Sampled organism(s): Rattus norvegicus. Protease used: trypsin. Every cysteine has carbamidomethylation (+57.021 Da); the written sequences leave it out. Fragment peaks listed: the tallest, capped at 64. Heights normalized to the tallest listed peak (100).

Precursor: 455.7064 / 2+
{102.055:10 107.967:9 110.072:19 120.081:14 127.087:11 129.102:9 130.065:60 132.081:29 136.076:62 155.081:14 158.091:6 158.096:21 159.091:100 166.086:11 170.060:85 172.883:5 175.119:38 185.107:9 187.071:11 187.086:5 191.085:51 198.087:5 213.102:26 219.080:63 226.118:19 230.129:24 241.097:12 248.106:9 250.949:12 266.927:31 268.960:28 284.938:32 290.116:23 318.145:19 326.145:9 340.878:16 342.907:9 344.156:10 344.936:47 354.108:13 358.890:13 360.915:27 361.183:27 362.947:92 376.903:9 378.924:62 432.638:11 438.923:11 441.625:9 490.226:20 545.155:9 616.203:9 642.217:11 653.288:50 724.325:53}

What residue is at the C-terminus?
R, arginine.

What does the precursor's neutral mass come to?
The calculation (m/z − 1.00728) × 2 returns 909.398 Da.

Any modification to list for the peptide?
No modification to report.

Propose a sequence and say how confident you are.
WAYEGER
Confidence: secure, 98%
Close rivals: none found

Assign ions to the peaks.
m/z 175.119: y1
m/z 361.183: y3
m/z 490.226: y4
m/z 653.288: y5
m/z 724.325: y6
m/z 158.091: y1-NH3
m/z 344.156: y3-NH3
m/z 318.145: y5-H2O++
m/z 230.129: a2
m/z 102.055: immonium E
m/z 136.076: immonium Y
m/z 159.091: immonium W

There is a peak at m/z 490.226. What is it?
The ion observed at m/z 490.226 is y4. It represents the last 4 residues (EGER), charge 1+.

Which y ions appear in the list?
y1, y3, y4, y5 and y6.